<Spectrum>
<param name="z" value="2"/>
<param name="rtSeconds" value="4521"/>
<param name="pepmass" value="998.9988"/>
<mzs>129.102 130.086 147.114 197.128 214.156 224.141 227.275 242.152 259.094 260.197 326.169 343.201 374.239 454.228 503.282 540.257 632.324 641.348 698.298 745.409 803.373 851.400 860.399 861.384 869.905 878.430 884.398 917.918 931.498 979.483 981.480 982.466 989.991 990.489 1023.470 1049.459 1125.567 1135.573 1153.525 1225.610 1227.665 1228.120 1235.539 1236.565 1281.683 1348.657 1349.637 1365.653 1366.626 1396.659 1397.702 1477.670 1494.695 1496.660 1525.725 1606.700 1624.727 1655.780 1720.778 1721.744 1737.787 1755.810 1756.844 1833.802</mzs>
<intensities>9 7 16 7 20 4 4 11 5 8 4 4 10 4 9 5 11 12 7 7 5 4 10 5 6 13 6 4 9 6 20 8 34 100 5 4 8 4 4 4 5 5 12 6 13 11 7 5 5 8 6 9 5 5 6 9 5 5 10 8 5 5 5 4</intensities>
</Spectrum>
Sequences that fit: {"QLTEEDGVH[Carbamidomethyl]SVIEENIK": "fair, 70%"}
Measured neutral mass: 1995.983 Da
Assignments: 129.102: y1-H2O, 130.086: y1-NH3, 147.114: y1, 214.156: a2, 224.141: b2-H2O, 242.152: b2, 259.094: int(EE), 260.197: y2, 326.169: b3-NH3, 343.201: b3, 374.239: y3, 454.228: b4-H2O, 503.282: y4, 632.324: y5, 641.348: y11++, 698.298: b6-H2O, 745.409: y6, 803.373: b14-H2O++, 860.399: b15-H2O++, 869.905: y15-NH3++, 878.430: y15++, 931.498: y8, 989.991: prec-H2O++, 990.489: prec-NH3++, 1049.459: b9-NH3, 1153.525: b10, 1235.539: b11-NH3, 1281.683: y11, 1348.657: b12-NH3, 1365.653: b12, 1477.670: b13-NH3, 1494.695: b13, 1525.725: y13, 1606.700: b14-NH3, 1720.778: b15-NH3, 1737.787: b15, 1755.810: y15

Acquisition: The sample was taken from Homo sapiens. Sample details: material: RNA pull-down eluate; treatment: bait: biotinylated sense HILPS RNA. Enzyme: trypsin. How were the spectra acquired? On Q Exactive, using HCD.